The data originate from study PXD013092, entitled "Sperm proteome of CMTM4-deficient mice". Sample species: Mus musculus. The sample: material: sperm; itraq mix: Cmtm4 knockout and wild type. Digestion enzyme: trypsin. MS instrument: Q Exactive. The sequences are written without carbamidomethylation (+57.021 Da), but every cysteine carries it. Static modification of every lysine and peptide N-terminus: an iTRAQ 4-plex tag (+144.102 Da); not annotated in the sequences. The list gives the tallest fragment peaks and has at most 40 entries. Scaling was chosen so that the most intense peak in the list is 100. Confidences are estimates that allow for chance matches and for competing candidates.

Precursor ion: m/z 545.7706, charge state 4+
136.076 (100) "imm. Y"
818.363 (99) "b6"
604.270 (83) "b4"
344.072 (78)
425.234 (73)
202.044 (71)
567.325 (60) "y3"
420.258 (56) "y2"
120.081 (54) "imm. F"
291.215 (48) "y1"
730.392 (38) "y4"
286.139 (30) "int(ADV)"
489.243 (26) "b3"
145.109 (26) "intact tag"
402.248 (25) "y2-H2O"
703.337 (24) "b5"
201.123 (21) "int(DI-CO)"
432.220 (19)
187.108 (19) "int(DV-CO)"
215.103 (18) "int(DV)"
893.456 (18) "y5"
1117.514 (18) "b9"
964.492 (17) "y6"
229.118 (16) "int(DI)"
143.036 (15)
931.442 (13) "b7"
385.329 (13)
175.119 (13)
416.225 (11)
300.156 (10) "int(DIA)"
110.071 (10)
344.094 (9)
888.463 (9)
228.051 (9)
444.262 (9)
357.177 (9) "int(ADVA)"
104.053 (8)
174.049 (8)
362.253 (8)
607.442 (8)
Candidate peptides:
1) TQDDVDIADVAYYFEK	near certain, 99%
Modified residues: only the fixed ones | Theoretical neutral mass: 2179.0565 Da | Precursor mass error: -1.5 ppm | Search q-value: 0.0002